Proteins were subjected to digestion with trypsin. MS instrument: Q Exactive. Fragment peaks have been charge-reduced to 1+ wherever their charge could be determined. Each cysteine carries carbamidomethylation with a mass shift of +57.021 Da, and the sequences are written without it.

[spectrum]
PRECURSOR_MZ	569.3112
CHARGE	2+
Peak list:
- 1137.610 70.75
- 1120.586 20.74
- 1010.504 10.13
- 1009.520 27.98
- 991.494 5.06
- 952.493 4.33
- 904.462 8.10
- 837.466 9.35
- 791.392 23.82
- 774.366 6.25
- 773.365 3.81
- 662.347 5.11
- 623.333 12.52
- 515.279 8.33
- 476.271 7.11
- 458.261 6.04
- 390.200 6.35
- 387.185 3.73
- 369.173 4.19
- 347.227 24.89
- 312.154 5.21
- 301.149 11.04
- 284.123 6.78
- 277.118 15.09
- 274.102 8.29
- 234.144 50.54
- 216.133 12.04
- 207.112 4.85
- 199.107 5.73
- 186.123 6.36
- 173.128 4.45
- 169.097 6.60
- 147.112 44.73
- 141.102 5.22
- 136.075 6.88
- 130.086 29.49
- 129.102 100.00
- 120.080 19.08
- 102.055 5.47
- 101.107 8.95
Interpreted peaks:
147.112: y1
234.144: y2
347.227: y3
476.271: y4
623.333: y5
837.466: y7
952.493: y8
1009.520: y9
186.123: b2
301.149: b3
515.279: b5
662.347: b6
791.392: b7
991.494: b9
129.102: y1-H2O
130.086: y1-NH3
216.133: y2-H2O
458.261: y4-H2O
169.097: b2-NH3
284.123: b3-NH3
774.366: b7-NH3
101.107: a1
1137.610: precursor
274.102: int GDT
277.118: int FE
387.185: int GDTL
390.200: int LFE
102.055: immonium E
120.080: immonium F
Putative IDs:
1) KGDTLFELSK 0.99
Formula: C51H84N12O17
Precursor error: +0.1 ppm
Bond coverage: 8 of 9
Neutral mass: 1136.608 Da
Stretches of unproven order: T4-L5